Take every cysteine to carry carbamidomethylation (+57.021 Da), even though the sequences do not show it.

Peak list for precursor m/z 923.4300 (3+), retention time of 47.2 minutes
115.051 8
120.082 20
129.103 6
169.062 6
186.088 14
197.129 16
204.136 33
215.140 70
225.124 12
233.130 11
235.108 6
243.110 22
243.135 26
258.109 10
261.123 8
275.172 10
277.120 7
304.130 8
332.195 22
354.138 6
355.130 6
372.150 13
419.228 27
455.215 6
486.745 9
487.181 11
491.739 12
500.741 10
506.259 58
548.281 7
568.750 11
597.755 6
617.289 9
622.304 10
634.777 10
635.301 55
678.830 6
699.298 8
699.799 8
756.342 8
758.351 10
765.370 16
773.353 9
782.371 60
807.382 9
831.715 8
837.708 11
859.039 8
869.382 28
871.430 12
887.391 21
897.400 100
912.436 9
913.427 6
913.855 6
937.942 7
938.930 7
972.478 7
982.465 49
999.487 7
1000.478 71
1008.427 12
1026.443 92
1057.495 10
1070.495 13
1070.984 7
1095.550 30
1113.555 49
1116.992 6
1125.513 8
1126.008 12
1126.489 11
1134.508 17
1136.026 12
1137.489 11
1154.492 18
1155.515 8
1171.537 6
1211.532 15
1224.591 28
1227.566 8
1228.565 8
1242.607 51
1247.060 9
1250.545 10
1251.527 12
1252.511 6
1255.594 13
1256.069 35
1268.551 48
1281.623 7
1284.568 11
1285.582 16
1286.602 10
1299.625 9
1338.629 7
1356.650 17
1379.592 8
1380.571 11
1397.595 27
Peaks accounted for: y(2) at 204.136; y(3) at 275.172; y(4) at 332.195; y(5) at 419.228; y(6) at 506.259; y(7) at 635.301; y(8) at 782.371; y(9) at 897.400; y(10) at 1026.443; y(11) at 1154.492; y(12) at 1211.532; y(13) at 1268.551; y(13)^2+ at 634.777; y(14) at 1397.595; y(14)^2+ at 699.298; y(18)^2+ at 937.942; y(21)^2+ at 1134.508; y(23)^2+ at 1255.594; b(15)^2+ at 871.430; b(22)^2+ at 1247.060; y(1)-18 at 129.103; y(7)-18 at 617.289; y(10)-18 at 1008.427; y(11)-17 at 1137.489; y(11)-18^2+ at 568.750; y(12)-17^2+ at 597.755; y(13)-18 at 1250.545; y(13)-17 at 1251.527; y(14)-18 at 1379.592; y(14)-17 at 1380.571; y(21)-18^2+ at 1125.513; y(21)-17^2+ at 1126.008; internal-GG at 115.051; internal-GQ at 186.088; internal-EI-28 at 215.140; internal-EI-18 at 225.124; internal-GGQ at 243.110; internal-EI at 243.135; internal-QE at 258.109; internal-FE at 277.120; immonium F at 120.082; y(14)^2+ M+1 at 699.799
Peptide: EKEIETYHNLLEGGQEDFESSGAGK as its M+1 isotope 50% or EKEIETYHN(+0.98)LLEGGQEDFESSGAGK 40%
Protein match: Keratin, type I cytoskeletal 9 (KRT9, P35527)
Location: 448-472
Taxon: Homo sapiens

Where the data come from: Taxonomy: Homo sapiens. Method used for fragmentation: HCD.